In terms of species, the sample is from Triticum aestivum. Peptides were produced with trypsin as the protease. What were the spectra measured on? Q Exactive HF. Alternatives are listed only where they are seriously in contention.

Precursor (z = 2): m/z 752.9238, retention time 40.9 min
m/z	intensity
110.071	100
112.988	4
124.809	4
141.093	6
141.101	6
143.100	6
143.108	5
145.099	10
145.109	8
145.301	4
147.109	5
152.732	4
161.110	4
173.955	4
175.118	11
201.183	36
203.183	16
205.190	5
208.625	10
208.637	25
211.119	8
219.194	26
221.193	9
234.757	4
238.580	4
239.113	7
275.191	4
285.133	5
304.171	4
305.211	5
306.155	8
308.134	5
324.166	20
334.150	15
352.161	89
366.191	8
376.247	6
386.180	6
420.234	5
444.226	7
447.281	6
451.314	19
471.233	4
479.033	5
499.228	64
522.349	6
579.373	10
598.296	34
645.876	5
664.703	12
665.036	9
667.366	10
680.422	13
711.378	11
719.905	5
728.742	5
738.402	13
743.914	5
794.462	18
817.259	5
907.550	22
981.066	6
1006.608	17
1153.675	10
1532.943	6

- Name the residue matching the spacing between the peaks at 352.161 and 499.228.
  Measured gap 147.067 versus residue mass 147.068: a match to phenylalanine (F).

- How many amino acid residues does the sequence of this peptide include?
  Residue count: 11.

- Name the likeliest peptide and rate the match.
  1) (ac)-ATHFVLNTGAK(itraq8), 99%

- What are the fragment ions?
  110.071 [Imm-H]; 211.119 [TH-CO internal]; 239.113 [TH internal]; 285.133 [HF internal]; 305.211 [intact tag]; 324.166 [a3+]; 334.150 [b3-H2O+]; 352.161 [b3+]; 386.180 [THF internal]; 451.314 [y1+]; 471.233 [a4+]; 499.228 [b4+]; 522.349 [y2+]; 579.373 [y3+]; 598.296 [b5+]; 645.876 [y9++]; 680.422 [y4+]; 711.378 [b6+]; 743.914 [p-H2O++]; 794.462 [y5+]; 907.550 [y6+]; 1006.608 [y7+]; 1153.675 [y8+]

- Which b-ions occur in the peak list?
  b3, b4, b5 and b6.

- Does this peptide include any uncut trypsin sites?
  No, none.

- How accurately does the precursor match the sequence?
  Using the theoretical m/z of 752.9249, one obtains an error of -1.5 ppm.